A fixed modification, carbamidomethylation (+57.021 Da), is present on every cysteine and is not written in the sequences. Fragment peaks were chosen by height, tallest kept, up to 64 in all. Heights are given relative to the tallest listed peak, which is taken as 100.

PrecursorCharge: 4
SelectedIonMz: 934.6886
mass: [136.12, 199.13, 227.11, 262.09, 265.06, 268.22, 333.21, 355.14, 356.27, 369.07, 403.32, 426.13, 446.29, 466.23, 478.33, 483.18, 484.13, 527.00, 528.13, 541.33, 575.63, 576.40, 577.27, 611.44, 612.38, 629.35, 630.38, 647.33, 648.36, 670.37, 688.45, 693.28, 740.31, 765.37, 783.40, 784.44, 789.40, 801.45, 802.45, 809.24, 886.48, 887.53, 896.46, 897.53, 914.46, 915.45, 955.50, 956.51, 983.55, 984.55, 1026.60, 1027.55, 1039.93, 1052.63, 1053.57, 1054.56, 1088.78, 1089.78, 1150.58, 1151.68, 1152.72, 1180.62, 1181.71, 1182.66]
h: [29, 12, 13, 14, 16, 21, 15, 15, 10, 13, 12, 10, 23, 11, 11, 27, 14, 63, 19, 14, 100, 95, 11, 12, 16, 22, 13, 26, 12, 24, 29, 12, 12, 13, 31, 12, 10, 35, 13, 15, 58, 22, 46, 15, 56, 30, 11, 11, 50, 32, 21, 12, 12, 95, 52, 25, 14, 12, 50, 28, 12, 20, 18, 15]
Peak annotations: no assignments
Candidate: not identified
Measured neutral mass: 3734.725 Da

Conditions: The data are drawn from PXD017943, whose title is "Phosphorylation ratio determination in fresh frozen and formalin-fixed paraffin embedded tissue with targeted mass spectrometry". The sample is from Homo sapiens. Experimental condition: material: fresh frozen brain tissue; clinical group: normal brain. Instrument of acquisition: Orbitrap Fusion Lumos. MS2 resolution: low (0.5 m/z tolerance).